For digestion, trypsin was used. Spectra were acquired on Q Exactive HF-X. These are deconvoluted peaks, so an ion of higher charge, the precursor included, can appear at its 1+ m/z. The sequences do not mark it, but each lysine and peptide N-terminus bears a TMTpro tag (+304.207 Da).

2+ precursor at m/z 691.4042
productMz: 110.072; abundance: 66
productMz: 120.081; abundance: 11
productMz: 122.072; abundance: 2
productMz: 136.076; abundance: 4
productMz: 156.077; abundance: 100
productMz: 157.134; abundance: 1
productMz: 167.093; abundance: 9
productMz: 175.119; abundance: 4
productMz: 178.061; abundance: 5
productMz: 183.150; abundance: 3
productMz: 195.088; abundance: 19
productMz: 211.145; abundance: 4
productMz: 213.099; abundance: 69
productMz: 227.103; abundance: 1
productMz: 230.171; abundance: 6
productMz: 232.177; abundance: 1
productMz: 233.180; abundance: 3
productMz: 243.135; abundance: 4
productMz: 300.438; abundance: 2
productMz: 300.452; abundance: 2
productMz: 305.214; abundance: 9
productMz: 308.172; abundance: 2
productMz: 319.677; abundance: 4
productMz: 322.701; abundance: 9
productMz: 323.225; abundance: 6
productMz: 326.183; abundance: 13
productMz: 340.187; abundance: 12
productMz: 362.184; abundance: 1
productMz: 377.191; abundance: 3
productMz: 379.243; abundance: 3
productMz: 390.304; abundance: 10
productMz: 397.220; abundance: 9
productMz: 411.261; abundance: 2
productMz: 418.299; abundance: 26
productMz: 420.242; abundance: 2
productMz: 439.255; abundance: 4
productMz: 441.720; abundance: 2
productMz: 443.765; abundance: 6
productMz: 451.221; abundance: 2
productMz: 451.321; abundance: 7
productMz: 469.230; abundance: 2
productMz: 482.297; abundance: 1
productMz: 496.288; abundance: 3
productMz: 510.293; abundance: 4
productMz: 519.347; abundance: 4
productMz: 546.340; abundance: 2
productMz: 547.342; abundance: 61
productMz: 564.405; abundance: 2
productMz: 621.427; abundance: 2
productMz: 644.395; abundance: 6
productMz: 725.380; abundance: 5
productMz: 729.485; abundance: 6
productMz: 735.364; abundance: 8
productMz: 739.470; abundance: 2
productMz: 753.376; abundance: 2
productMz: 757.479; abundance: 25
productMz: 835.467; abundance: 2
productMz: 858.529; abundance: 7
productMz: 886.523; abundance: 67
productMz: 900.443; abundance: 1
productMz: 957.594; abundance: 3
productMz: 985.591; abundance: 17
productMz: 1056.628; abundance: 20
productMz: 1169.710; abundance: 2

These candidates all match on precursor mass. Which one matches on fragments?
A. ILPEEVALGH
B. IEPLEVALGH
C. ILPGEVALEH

IEPLEVALGH, listed as B. Matched b and y ions per candidate: 11 for A, 14 for B and 2 for C.

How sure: 0.99
Fragment ions: y1 at 156.077, y2 at 213.099, b5 at 886.523, immonium H at 110.072, b2 at 547.342, b1 at 418.299, b4 at 757.479, b7 at 1056.628, y2-H2O at 195.088, b6 at 985.591, y3 at 326.183, internal EPL at 340.187, a1 at 390.304, whole tag at 305.214, y4 at 397.220, a5 at 858.529, b3 at 644.395, a4 at 729.485, internal LE at 243.135, internal PLEVA at 510.293, a2 at 519.347, internal PL at 211.145, internal PLEV at 439.255, internal PL-CO at 183.150, a6 at 957.594, y5 at 496.288, b4-H2O at 739.470, b8 at 1169.710, y8 at 835.467, y3-H2O at 308.172, internal EPLE at 469.230, internal EP at 227.103